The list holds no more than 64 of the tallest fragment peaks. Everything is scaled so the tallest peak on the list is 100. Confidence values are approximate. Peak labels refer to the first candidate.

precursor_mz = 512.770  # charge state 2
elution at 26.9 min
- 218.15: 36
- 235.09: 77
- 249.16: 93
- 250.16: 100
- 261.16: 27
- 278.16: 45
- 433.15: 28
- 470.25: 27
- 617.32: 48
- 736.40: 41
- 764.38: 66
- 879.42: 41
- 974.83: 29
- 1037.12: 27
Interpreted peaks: 261.16 y2 +NK, 470.25 b4, 617.32 b5 +F, 764.38 b6 +F
Assignment: RAQNFFNK (confidence 0.90)
Modified residues: none | Molecular formula: C46H69N15O12 | Theoretical neutral mass: 1023.5250 Da | Share of listed intensity explained: 24% | Organism: Aquifex aeolicus

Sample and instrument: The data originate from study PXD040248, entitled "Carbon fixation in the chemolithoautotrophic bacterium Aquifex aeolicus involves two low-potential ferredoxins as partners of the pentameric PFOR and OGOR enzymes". Species sampled: Aquifex aeolicus. Recorded for this sample: strain: VF5; material: cells; medium: SME mineral medium with H2/CO2 and thiosulfate; time: late exponential phase; extract: soluble fraction. Digestion was done with trypsin. The mass spectrometer used was Q Exactive, with HCD as the fragmentation method.